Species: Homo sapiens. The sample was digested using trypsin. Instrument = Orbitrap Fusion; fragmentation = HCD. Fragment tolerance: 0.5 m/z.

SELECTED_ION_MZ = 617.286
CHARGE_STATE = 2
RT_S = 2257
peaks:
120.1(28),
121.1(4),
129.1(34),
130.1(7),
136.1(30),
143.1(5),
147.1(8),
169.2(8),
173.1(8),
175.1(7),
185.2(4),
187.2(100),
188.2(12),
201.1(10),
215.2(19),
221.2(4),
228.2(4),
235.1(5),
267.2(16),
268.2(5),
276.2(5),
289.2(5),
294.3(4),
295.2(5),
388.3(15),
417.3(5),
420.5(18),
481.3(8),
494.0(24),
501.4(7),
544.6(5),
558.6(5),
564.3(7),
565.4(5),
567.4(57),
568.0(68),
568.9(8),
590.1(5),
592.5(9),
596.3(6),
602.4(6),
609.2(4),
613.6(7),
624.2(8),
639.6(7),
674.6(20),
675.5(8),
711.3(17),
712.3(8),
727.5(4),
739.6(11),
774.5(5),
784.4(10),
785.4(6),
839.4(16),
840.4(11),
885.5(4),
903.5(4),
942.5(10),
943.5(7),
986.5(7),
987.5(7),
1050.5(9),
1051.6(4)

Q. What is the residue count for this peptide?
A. Residues: 12.

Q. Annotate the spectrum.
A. 175.1 = y1 +R, 417.3 = y4 +GQG, 564.3 = y5 +F, 727.5 = y6 +Y, 784.4 = y7 +G, 885.5 = y8 +T, 942.5 = y9 +G, 129.1 = b2 +GA, 215.2 = y2-17, 120.1 = imm(F), 136.1 = imm(Y), 785.4 = y7 isotope, 943.5 = y9 isotope

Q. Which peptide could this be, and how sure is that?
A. GAYGTGYFGQGR - confident

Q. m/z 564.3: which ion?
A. The annotation at m/z 564.3 is y5, which stands for the last 5 residues (FGQGR), charge 1+.

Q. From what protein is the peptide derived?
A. ATP-dependent RNA helicase A (DHX9, Q08211), residues 1254 to 1265.

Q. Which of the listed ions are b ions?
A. b2.